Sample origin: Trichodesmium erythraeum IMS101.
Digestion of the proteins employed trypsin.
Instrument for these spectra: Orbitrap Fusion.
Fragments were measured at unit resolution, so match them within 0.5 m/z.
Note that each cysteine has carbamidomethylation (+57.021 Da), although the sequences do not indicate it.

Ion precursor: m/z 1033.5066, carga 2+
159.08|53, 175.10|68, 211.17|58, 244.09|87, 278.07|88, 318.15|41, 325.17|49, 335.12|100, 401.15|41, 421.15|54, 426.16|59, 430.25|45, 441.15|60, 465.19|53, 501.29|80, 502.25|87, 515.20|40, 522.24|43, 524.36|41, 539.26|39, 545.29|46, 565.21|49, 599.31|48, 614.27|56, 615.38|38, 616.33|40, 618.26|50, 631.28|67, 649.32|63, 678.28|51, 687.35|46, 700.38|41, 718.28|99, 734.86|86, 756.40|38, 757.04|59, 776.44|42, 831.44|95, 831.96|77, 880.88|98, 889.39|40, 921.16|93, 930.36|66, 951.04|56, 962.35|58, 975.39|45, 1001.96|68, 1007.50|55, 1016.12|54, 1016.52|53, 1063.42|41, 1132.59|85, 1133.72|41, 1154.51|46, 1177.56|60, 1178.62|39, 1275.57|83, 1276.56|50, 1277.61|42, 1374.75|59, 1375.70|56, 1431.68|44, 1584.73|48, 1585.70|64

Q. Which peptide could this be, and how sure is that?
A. NYGM(+15.99)PLVVLSSWSDAPGTR, probability 0.99

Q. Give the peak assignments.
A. b3 = 335.12; b2 = 278.07; y12 = 1275.57; y5 = 501.29; y1 = 175.10; b11 = 1177.56; y13 = 1374.75; y13 M+1 = 1375.70; imm. W = 159.08; y12 M+1 = 1276.56; y15 = 1584.73; y4 = 430.25; y10 = 1063.42; y6 = 616.33; y8 = 889.39; b11 M+1 = 1178.62

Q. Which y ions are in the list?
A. y1, y4, y5, y6, y8, y10, y12, y13 and y15.

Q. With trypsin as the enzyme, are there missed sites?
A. No missed cleavages.

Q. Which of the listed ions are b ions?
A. b2, b3 and b11.